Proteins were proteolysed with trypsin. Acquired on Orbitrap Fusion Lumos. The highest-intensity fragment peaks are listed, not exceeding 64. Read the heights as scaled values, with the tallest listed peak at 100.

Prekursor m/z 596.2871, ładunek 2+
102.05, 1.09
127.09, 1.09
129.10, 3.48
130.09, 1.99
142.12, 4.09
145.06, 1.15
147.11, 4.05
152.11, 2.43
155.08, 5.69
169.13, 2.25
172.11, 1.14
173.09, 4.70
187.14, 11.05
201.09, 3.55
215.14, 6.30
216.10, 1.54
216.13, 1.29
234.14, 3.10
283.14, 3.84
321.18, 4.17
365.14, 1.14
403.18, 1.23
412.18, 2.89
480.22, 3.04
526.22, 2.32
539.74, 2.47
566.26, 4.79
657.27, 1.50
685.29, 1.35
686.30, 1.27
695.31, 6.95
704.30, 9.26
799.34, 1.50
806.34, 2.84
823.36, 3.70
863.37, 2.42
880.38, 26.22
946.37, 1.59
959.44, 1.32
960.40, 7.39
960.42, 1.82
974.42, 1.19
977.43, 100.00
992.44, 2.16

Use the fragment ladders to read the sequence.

The precursor is at m/z 596.2871, its charge is 2+, and its neutral mass is 1190.560 Da.

y ladder (C-terminus first), start = water + proton (19.018):
y1 147.11: +128.09 = K
y2 234.14: +87.03 = S
y3 321.18: +87.04 = S
y5 566.26: +245.08 = a gap (could be M + N, in either order)
y6 695.31: +129.05 = E
y7 823.36: +128.05 = Q
y8 880.38: +57.02 = G
y9 977.43: +97.05 = P
What is left from the last y ion to MH+: 214.14 = a gap (could be L/I + T, in either order)

Reading, N- to C-terminus: (214.14 Da)PGQE(245.08 Da)SSK (unresolved stretches are given as masses).

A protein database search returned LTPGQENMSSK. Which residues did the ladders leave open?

Gap 214.14 -> LT (214.132)
Gap 245.08 -> NM (245.083)
Peptide mass: 1190.560 Da (calculated).

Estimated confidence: 0.99
Assigned peaks: 147.11 -> y1 | 234.14 -> y2 | 321.18 -> y3 | 566.26 -> y5 | 695.31 -> y6 | 823.36 -> y7 | 412.18 -> y7++ | 880.38 -> y8 | 977.43 -> y9 | 539.74 -> y10++ | 215.14 -> b2 | 129.10 -> y1-H2O | 130.09 -> y1-NH3 | 216.13 -> y2-H2O | 806.34 -> y7-NH3 | 403.18 -> y7-H2O++ | 960.40 -> y9-NH3 | 480.22 -> y9-H2O++ | 187.14 -> a2 | 127.09 -> internal PG-CO | 155.08 -> internal PG | 283.14 -> internal PGQ | 526.22 -> internal PGQEN | 657.27 -> internal PGQENM | 102.05 -> imm(E)